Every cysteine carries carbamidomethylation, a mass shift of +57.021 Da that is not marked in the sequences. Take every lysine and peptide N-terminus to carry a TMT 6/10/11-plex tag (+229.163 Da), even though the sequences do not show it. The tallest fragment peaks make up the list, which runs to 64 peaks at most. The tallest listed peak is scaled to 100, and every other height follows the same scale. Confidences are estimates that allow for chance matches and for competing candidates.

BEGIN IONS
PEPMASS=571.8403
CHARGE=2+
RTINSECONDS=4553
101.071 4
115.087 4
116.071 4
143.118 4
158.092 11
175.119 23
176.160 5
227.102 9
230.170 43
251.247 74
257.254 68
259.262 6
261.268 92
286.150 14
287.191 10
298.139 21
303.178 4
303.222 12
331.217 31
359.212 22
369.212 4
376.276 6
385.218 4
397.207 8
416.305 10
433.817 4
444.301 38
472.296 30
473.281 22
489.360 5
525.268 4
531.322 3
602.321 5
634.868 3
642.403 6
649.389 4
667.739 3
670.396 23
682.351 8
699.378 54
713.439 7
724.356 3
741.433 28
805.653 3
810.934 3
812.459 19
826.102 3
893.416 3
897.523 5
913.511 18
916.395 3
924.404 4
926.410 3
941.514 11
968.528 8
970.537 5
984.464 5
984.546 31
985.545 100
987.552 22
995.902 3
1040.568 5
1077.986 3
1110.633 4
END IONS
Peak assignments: 158.092 = y1-NH3, 175.119 = y1, 230.170 = cleaved tag, 286.150 = y3-NH3, 298.139 = int PEA, 303.178 = y3, 303.222 = a1, 331.217 = b1, 385.218 = y4-NH3, 397.207 = int PEAV, 416.305 = a2, 444.301 = b2, 473.281 = y5, 525.268 = int PEAVGA, 602.321 = y6, 642.403 = a4, 670.396 = b4, 682.351 = y7-NH3, 699.378 = y7, 713.439 = a5, 741.433 = b5, 812.459 = y8, 897.523 = b7
Peptide candidates:
1. TIPEAVGAR (almost certain, 99%)
Modified residues: only the fixed ones | Molecular formula: C47[13C]4H88N13[15N]O15 | Precursor error: +0.2 ppm | Share of listed intensity explained: 40% | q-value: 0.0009 | Protein's organism: Mytilus galloprovincialis | Precursor neutral mass: 1141.666 Da | Order not shown by the fragments: none

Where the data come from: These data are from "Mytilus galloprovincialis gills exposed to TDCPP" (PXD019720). The specimen is from Mytilus galloprovincialis. Sample details: run type: fraction series; material: gills; mixed conditions: control, solvent control (acetone) and TDCPP 10 µg/L at 7 and 28 days; extract: high pH reversed-phase peptide fraction; fraction: fraction 4. Proteolysis: trypsin. The experiment used LTQ Orbitrap Elite as its mass spectrometer.